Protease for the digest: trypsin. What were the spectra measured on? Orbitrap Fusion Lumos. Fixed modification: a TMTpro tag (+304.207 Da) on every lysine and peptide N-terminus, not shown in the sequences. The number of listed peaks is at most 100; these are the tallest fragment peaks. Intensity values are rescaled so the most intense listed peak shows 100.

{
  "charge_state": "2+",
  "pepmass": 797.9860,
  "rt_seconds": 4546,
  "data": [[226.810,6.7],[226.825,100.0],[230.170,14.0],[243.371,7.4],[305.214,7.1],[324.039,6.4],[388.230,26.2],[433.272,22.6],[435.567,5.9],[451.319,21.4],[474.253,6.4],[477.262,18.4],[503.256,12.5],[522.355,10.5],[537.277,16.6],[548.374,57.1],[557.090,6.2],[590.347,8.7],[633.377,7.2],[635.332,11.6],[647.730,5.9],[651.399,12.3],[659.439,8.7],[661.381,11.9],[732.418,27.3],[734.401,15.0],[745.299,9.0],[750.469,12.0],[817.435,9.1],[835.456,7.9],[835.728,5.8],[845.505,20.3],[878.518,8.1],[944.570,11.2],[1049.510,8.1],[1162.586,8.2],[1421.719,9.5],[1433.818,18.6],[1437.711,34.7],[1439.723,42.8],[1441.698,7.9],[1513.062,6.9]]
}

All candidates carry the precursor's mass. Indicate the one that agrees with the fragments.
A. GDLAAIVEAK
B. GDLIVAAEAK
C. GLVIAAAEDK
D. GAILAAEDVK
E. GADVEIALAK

Choose A, GDLAAIVEAK. The matched b and y ions number 10 for A, 6 for B, 1 for C, 3 for D and 3 for E.

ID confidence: 99%
Identified fragments: {"305.214": "tag ion", "451.319": "y1", "477.262": "b2", "522.355": "y2", "590.347": "b3", "651.399": "y3", "661.381": "b4", "732.418": "b5", "750.469": "y4", "845.505": "b6", "944.570": "b7"}